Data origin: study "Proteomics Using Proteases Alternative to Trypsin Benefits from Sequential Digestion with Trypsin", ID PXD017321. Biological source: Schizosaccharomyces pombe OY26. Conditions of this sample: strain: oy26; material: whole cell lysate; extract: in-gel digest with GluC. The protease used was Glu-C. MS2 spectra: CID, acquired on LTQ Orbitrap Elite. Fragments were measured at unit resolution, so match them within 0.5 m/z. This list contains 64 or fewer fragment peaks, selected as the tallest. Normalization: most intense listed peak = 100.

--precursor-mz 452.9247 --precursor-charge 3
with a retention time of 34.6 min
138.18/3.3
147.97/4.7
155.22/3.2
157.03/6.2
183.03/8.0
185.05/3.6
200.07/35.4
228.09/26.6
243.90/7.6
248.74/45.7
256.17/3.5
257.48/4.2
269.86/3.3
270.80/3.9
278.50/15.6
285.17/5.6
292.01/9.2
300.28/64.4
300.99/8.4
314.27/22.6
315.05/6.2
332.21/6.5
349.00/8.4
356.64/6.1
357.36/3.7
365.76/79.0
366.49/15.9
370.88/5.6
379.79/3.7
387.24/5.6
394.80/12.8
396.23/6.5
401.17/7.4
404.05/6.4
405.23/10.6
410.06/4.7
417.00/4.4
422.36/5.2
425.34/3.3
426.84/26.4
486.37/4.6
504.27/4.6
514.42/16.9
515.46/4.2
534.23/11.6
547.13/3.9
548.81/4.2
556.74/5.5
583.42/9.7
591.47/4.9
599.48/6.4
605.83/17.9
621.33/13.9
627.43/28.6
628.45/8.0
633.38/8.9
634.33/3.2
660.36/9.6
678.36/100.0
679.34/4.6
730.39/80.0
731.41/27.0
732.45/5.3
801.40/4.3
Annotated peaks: [(147.97, "y1+"), (314.27, "b6++"), (365.76, "y6++"), (422.36, "y7++"), (425.34, "b4-H2O+"), (504.27, "y4+"), (514.42, "b5+"), (515.46, "b5+ iso1"), (605.83, "b11++"), (627.43, "b6+"), (628.45, "b6+ iso1"), (633.38, "y5+"), (634.33, "y5+ iso1"), (730.39, "y6+"), (731.41, "y6+ iso1")]
Best candidate: RTGKALPERTVE
P(correct): 99%
Modified residues: none
Chemical formula: C57H101N19O19
Calculated monoisotopic mass: 1355.7521 Da
Precursor error: +0.1 ppm
Explained intensity: 35%
Bonds covered: 5 of 11
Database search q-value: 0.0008
Protein: Homoisocitrate dehydrogenase (lys12, O14104)
Protein positions: 54-65
Organism: Schizosaccharomyces pombe
Observed mass: 1355.752 Da